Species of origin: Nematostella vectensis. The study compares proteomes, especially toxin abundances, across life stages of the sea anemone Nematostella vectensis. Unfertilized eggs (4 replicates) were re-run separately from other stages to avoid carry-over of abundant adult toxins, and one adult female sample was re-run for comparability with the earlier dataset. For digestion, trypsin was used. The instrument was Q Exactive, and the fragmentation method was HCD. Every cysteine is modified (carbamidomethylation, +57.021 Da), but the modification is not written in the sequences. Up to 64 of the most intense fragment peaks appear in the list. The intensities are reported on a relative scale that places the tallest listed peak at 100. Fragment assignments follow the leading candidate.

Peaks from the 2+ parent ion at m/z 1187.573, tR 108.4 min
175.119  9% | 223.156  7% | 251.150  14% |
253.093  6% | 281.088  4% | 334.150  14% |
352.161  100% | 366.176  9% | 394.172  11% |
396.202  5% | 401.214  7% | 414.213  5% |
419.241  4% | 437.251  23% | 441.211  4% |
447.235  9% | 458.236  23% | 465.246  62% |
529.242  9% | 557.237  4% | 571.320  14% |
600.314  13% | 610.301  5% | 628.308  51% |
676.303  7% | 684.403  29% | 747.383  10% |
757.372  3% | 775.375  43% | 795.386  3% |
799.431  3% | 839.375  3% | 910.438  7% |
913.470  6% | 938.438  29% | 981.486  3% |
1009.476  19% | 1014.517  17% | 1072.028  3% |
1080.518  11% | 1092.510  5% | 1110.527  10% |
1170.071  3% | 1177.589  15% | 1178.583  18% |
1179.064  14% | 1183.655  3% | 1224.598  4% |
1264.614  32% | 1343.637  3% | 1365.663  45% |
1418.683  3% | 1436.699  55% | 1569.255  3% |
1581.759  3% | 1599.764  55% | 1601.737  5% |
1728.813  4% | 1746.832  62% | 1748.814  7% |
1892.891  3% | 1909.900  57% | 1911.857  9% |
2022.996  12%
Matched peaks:
- y1, 175.119
- y3, 401.214
- y4, 458.236
- y5, 571.320
- y6, 684.403
- y7, 799.431
- y8, 913.470
- y9, 1014.517
- y10, 1177.589
- y11, 1264.614
- y12, 1365.663
- y13, 1436.699
- y14, 1599.764
- y15, 1746.832
- y16, 1909.900
- y17, 2022.996
- y18^2, 1080.518
- b3, 352.161
- b4, 465.246
- b5, 628.308
- b6, 775.375
- b7, 938.438
- b8, 1009.476
- b9, 1110.527
- y4-NH3, 441.211
- y13-H2O, 1418.683
- y14-H2O, 1581.759
- y15-H2O, 1728.813
- b3-H2O, 334.150
- b4-H2O, 447.235
- b5-H2O, 610.301
- b6-H2O, 757.372
- b9-H2O, 1092.510
- a4, 437.251
- a5, 600.314
- a6, 747.383
- a8, 981.486
- precursor-NH3^2, 1179.064
- int(HL-CO), 223.156
- int(HL), 251.150
- int(DH), 253.093
- int(DHL), 366.176
- int(HLY), 414.213
- int(DHLY), 529.242
- y10 M+1, 1178.583
Match: VDHLYFYATSYTNDILGPER, 0.99
Calculated monoisotopic mass: 2373.1277 Da
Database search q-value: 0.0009
Precursor neutral mass: 2373.131 Da
Peptide ends: one end was not made by the enzyme